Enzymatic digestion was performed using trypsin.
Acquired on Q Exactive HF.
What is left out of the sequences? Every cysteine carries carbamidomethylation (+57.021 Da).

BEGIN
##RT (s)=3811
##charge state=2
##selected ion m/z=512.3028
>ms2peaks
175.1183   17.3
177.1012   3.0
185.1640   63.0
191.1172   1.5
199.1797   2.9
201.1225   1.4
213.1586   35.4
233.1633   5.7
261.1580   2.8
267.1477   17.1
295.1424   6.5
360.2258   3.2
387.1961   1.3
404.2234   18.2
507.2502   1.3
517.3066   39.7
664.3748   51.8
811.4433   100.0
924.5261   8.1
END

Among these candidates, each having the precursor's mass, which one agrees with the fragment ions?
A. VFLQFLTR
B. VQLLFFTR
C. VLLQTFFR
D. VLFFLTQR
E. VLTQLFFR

Option D: VLFFLTQR.

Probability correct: 0.99
Interpreted peaks: y1 at 175.1183, a2 at 185.1640, b2 at 213.1586, int(LF-CO) at 233.1633, int(LF) at 261.1580, int(FF-CO) at 267.1477, int(FF) at 295.1424, b3 at 360.2258, y3-NH3 at 387.1961, y3 at 404.2234, y4 at 517.3066, y5 at 664.3748, y6 at 811.4433, y7 at 924.5261